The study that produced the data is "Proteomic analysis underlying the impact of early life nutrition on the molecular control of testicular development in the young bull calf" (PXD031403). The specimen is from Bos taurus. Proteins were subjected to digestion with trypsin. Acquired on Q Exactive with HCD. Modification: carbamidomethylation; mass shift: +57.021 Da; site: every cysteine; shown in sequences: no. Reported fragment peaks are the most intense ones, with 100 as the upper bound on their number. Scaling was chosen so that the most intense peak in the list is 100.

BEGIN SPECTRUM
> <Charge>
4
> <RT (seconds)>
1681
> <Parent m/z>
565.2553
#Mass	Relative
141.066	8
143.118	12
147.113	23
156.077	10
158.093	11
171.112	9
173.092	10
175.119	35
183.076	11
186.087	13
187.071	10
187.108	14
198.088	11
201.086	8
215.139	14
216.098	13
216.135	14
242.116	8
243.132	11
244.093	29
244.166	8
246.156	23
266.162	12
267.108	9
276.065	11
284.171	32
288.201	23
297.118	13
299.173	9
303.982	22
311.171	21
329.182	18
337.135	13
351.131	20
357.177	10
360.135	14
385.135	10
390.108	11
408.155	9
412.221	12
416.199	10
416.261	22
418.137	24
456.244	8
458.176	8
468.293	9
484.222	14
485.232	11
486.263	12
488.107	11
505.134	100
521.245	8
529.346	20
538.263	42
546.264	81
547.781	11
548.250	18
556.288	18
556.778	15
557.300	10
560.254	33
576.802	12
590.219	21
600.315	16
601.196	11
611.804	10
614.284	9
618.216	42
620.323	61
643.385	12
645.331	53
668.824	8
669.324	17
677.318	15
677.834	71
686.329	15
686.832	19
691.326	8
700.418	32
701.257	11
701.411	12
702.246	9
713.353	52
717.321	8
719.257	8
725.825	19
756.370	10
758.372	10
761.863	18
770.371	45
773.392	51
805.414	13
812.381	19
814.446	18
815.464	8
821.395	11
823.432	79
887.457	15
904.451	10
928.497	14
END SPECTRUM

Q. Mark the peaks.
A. 147.113 [y1+ +K] | 284.171 [y2+ +H] | 468.293 [y4+ +AI] | 299.173 [y5++ +E] | 823.432 [y7+ +PE] | 412.221 [y7++] | 576.802 [y10++ +NSK] | 620.323 [y11++ +S] | 677.834 [y12++ +D] | 713.353 [y13++ +A] | 770.371 [y14++ +N] | 276.065 [b2+ +CD] | 390.108 [b3+ +N] | 505.134 [b4+ +D] | 618.216 [b5+ +L] | 719.257 [b6+ +T] | 266.162 [y2-H2O+] | 805.414 [y7-H2O+] | 611.804 [y11-NH3++] | 668.824 [y12-H2O++] | 669.324 [y12-NH3++] | 761.863 [y14-NH3++] | 812.381 [y15-NH3++] | 488.107 [b4-NH3+] | 601.196 [b5-NH3+] | 701.257 [b6-H2O+] | 702.246 [b6-NH3+] | 311.171 [internal LTN-H2O] | 329.182 [internal LTN]

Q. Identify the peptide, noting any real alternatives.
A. CDNDLTNADSNSKPEEAIHK
Certainty: 99%
Apparently also in the isolation window: ADGLQVGQDAR, charge 2, m/z 565.28; its peaks: 175.119 [y1+] | 187.071 [b2+] | 244.093 [b3+] | 246.156 [y2+] | 357.177 [b4+] | 485.232 [b5+] | 546.264 [y5+] | 645.331 [y6+] | 773.392 [y7+]